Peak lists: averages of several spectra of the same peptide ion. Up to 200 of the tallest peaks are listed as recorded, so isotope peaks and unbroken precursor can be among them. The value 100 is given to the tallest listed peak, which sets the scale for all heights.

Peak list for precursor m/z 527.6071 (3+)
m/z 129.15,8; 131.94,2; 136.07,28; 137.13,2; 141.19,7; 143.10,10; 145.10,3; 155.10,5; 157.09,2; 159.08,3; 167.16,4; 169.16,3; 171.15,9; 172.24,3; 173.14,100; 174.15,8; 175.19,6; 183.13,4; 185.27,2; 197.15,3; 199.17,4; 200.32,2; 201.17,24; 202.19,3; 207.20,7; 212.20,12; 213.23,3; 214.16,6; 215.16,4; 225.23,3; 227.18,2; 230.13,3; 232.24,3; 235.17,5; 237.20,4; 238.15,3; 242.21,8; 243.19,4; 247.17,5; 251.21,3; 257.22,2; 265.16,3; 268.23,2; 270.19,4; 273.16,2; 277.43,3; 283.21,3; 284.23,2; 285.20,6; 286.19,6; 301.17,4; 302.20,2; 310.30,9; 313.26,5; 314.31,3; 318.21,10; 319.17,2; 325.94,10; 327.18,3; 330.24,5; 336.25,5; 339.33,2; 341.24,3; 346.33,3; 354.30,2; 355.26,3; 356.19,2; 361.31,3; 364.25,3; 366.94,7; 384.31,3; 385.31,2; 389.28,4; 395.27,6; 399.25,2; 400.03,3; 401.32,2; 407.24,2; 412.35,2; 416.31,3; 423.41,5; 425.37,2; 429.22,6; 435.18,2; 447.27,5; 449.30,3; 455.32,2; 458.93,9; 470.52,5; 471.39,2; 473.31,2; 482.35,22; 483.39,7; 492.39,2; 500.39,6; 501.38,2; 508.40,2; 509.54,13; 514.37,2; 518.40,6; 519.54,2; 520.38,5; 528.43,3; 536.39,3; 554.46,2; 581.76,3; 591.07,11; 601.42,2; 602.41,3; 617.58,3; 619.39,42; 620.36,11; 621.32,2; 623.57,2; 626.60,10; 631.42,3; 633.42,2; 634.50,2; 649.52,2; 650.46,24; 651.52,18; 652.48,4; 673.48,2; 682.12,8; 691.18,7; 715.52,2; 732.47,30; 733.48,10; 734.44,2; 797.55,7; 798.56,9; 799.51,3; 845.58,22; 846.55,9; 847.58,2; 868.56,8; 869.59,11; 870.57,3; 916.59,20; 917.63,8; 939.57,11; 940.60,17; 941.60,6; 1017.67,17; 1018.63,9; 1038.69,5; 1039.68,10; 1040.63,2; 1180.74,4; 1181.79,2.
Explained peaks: 136.07 (Imm-Y) | 173.14 (a2+) | 201.17 (b2+) | 232.24 (y2+) | 310.30 (y5++) | 330.24 (b3+) | 395.27 (y3+) | 401.32 (b4+) | 458.93 (y8++) | 482.35 (y4+) | 483.39 (y4+ 13C) | 509.54 (y9++) | 591.07 (y10++) | 619.39 (y5+) | 620.36 (y5+ 13C) | 626.60 (y11++) | 732.47 (y6+) | 733.48 (y6+ 13C) | 845.58 (y7+) | 846.55 (y7+ 13C) | 916.59 (y8+) | 917.63 (y8+ 13C) | 1017.67 (y9+) | 1018.63 (y9+ 13C) | 1180.74 (y10+) | 1181.79 (y10+ 13C)
Candidates, best first:
* SLEAYTALLHSYGR | high
Modifications: none
Molecular formula: C71H109N19O22
Monoisotopic mass: 1579.7995 Da
Cleavages seen: 11 of 13

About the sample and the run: Sample origin: Zea mays. Frag. method: HCD. Low-resolution MS/MS; allow 0.5 m/z on fragment masses.